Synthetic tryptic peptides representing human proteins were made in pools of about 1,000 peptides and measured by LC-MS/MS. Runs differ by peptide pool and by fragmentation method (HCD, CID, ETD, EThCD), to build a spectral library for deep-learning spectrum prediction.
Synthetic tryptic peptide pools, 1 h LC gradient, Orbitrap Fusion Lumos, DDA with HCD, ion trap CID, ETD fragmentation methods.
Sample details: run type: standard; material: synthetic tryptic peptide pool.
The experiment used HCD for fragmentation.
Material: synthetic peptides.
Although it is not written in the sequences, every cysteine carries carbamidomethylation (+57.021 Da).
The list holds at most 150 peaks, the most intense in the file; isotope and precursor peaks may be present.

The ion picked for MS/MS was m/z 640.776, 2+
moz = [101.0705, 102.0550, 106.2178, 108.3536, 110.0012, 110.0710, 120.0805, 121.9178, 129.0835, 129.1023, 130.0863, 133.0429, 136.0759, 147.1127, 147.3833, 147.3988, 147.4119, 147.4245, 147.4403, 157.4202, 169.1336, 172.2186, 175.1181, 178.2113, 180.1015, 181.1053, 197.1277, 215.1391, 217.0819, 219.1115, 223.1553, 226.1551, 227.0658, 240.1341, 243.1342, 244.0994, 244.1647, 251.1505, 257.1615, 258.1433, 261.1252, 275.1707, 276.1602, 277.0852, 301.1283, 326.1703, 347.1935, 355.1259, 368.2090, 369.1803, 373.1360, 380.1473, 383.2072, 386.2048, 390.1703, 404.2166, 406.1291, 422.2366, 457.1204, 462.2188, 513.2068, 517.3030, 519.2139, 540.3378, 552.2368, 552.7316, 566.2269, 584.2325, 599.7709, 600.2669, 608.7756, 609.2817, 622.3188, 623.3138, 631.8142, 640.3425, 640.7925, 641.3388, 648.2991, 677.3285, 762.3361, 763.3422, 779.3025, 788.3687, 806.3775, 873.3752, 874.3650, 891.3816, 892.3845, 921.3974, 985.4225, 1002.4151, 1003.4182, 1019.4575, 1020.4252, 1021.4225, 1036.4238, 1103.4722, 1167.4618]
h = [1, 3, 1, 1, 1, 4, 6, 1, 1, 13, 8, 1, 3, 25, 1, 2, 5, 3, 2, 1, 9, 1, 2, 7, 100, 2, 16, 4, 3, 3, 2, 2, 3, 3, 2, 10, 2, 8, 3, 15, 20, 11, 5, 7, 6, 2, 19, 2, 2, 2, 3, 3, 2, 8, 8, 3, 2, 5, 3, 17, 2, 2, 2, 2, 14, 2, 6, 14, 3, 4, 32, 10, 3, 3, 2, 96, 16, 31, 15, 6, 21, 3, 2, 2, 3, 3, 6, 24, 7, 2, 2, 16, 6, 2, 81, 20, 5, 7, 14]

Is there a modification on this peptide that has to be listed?
Modified: yes (oxidation on M2 and deamidation on N7).

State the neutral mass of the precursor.
In daltons, 1279.537, from (m/z − 1.00728) × 2.

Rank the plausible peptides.
LM(ox)EENWN(deam)AEK (confidence 99%)

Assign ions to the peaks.
y1 = 147.1127; y2 = 276.1602; y3 = 347.1935; y4 = 462.2188; y5 = 648.2991; y6 = 762.3361; y7 = 891.3816; y8 = 1020.4252; y9 = 1167.4618; y9²⁺ = 584.2325; b2 = 261.1252; b3 = 390.1703; b4 = 519.2139; y1-H2O = 129.1023; y1-NH3 = 130.0863; y2-H2O = 258.1433; y7-H2O = 873.3752; y7-NH3 = 874.3650; y8-H2O = 1002.4151; y9-CH4SO = 1103.4722; y9-CH4SO²⁺ = 552.2368; b2-CH4SO = 197.1277; b3-CH4SO = 326.1703; p-CH4SO²⁺ = 608.7756; int M(ox)E = 277.0852; int NW = 301.1283; int EEN-H2O = 355.1259; int EEN = 373.1360; int M(ox)EE = 406.1291; imm E = 102.0550; y9-CH4SO²⁺ isotope = 552.7316; p-CH4SO²⁺ isotope = 609.2817; y6 isotope = 763.3422; y7 isotope = 892.3845; y8-H2O isotope = 1003.4182; y8 isotope = 1021.4225

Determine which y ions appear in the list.
y1, y2, y3, y4, y5, y6, y7, y8 and y9.

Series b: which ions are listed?
b2, b3 and b4.